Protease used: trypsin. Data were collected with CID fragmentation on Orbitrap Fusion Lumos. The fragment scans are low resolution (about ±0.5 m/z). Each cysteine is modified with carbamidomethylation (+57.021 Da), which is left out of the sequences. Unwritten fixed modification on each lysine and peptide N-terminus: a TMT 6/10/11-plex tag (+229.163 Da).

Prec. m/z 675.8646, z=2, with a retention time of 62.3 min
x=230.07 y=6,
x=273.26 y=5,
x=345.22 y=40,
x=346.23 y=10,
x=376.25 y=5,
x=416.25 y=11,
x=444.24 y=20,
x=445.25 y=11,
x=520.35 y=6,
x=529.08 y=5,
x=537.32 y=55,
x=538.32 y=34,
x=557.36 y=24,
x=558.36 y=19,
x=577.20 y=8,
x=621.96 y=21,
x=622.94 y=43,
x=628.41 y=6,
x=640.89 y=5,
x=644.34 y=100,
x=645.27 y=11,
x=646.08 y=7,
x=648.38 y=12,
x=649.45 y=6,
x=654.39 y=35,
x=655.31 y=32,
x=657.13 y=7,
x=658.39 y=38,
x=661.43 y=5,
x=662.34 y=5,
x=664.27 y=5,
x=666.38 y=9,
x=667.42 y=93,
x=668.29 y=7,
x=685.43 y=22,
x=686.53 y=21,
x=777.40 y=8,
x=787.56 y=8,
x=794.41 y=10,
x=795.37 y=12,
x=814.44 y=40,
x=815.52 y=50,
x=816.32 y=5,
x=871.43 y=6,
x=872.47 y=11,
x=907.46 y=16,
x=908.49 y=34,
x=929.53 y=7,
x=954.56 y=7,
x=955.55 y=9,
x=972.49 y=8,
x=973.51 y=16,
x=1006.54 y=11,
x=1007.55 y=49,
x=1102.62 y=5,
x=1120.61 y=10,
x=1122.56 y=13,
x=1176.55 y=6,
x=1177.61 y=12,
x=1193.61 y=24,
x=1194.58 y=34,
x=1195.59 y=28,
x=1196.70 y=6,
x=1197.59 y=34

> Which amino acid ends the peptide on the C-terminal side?
It is arginine (R).

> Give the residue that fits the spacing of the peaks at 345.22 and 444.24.
Gap: 99.02 | Match: valine (V) | Residue mass: 99.07

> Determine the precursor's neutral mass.
That works out to 1349.715 Da: (m/z − 1.00728) × 2.

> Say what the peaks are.
345.22 → b1
416.25 → a2
444.24 → b2
520.35 → y5-NH3
537.32 → y5
557.36 → b3
648.38 → y6-H2O
649.45 → y6-H2O M+1
666.38 → y6
685.43 → b4
777.40 → y7-NH3
794.41 → y7
814.44 → b5
871.43 → b6
907.46 → y8
954.56 → b7-H2O
955.55 → b7-NH3
972.49 → b7
1006.54 → y9
1102.62 → b8-NH3
1176.55 → b9

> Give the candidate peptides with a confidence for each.
DVLQEGTFGR
Estimated probability: 99%
Alternatives: -

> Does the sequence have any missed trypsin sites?
Zero.